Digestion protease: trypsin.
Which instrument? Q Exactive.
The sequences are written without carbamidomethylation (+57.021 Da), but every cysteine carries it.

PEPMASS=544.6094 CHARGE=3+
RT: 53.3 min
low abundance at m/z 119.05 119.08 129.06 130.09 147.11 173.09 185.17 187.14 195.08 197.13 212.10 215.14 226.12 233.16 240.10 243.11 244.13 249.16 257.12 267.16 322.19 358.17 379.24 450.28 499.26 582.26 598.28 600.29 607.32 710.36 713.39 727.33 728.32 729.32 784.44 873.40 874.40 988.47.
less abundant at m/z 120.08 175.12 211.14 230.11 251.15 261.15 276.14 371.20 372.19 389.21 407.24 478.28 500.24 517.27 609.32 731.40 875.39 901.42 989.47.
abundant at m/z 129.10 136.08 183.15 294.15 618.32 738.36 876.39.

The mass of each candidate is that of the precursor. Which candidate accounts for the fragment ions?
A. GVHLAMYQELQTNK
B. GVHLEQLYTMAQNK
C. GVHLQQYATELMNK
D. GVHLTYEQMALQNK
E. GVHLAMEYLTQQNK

E, peptide GVHLAMEYLTQQNK. Tally of matched b and y ions: 7 for A, 6 for B, 5 for C, 6 for D and 12 for E.

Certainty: 0.99
Marked peaks:
mz,ion
136.08,Imm-Y
618.32,y5+
129.10,a2+
294.15,b3+
738.36,b7+
478.28,b5+
372.19,y3-NH3+
407.24,b4+
500.24,y4-NH3+
371.20,y3-H2O+
609.32,b6+
261.15,y2+
731.40,y6+
389.21,y3+
901.42,b8+
276.14,b3-H2O+
230.11,internal TQ
517.27,y4+
251.15,internal HL
147.11,y1+
499.26,y4-H2O+
710.36,a7+
215.14,internal LT
322.19,internal HLA
244.13,y2-NH3+
212.10,internal TQ-H2O
243.11,internal QN
450.28,a5+
197.13,internal LT-H2O
358.17,internal TQQ
187.14,internal LT-CO
379.24,a4+
257.12,internal QQ
713.39,y6-H2O+
130.09,y1-NH3+